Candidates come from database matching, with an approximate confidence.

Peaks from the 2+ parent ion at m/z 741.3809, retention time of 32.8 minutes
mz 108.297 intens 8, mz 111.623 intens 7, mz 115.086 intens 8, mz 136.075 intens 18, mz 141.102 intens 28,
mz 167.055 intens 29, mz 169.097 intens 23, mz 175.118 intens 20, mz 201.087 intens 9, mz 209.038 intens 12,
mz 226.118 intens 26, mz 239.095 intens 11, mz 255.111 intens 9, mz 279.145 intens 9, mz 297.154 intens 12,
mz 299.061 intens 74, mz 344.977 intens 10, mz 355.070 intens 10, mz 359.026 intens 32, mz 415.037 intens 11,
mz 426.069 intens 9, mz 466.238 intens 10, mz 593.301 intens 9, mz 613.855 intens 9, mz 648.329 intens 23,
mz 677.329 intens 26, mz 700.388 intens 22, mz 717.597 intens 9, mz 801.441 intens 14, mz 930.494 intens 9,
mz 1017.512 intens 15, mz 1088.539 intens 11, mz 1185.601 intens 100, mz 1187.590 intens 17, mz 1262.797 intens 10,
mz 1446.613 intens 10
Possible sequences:
1. APQPASETPTEVVR, 99%
Molecular formula: C63H104N18O23; Mass error: -3.3 ppm; Backbone bonds with an ion: 8 of 13; Measured neutral mass: 1480.747 Da; Specificity: one end was not made by the enzyme; Residues the ladder does not order: A1-P2, P9-V13
Identified fragments: 175.118 y1, 700.388 y6, 801.441 y7, 930.494 y8, 1017.512 y9, 1088.539 y10, 1185.601 y11, 593.301 y11++, 169.097 b2, 297.154 b3, 648.329 y12-H2O++, 279.145 b3-H2O, 141.102 a2, 226.118 internal PQ

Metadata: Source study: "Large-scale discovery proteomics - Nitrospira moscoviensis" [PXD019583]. Biological source: Nitrospira moscoviensis. Experimental condition: run type: fraction series; strain: M-1; genome: NZ_CP011801.1; material: cells; medium: NOB mineral salts medium with nitrite; setting: membrane bioreactor, steady state; extract: soluble protein fraction, high pH reversed-phase fractionated; fraction: high pH fraction 2. The proteins underwent trypsin digestion. For these measurements the instrument was Q Exactive.